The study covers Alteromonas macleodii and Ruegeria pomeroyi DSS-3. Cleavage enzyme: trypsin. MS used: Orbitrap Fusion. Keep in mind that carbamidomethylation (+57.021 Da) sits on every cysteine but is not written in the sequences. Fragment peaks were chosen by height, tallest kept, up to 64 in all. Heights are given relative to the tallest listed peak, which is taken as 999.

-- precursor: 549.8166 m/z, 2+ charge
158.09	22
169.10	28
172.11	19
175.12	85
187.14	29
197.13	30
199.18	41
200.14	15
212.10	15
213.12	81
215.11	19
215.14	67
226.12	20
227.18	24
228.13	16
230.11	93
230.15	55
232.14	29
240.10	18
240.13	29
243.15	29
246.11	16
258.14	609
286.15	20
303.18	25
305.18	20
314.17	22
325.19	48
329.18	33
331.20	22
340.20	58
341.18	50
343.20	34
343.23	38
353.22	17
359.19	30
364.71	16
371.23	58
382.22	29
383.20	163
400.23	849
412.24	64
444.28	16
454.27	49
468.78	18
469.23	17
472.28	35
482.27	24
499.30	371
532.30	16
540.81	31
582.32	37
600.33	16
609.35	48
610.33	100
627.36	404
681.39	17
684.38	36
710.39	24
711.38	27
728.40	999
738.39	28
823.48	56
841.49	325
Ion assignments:
175.12 y1+
232.14 y2+
303.18 y3+
400.23 y4+
499.30 y5+
627.36 y6+
728.40 y7+
364.71 y7++
841.49 y8+
258.14 b3+
371.23 b4+
472.28 b5+
600.33 b6+
158.09 y1-NH3+
215.11 y2-NH3+
286.15 y3-NH3+
382.22 y4-H2O+
383.20 y4-NH3+
482.27 y5-NH3+
610.33 y6-NH3+
710.39 y7-H2O+
711.38 y7-NH3+
823.48 y8-H2O+
412.24 y8-H2O++
468.78 y9-H2O++
240.13 b3-H2O+
353.22 b4-H2O+
454.27 b5-H2O+
582.32 b6-H2O+
681.39 b7-H2O+
230.15 a3+
343.23 a4+
444.28 a5+
540.81 parent-H2O++
169.10 PA internal
187.14 LT-CO internal
197.13 VP internal
199.18 LL-CO internal
200.14 QV-CO internal
212.10 TQ-H2O internal
215.14 LT internal
226.12 PAG internal
227.18 LL internal
228.13 QV internal
230.11 TQ internal
325.19 QVP internal
329.18 TQV internal
343.20 LTQ internal
Proposed peptide: SGLLTQVPAGR
Chance of being right: 99%
Other possibilities: nothing close
Modifications: none
Theoretical neutral mass: 1097.6193 Da
Precursor error: -0.6 ppm
Explained intensity: 91%
Backbone bonds with an ion: 8 of 10
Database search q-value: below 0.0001
Organism: Ruegeria pomeroyi
Order not fixed by the main ion series: S1-L3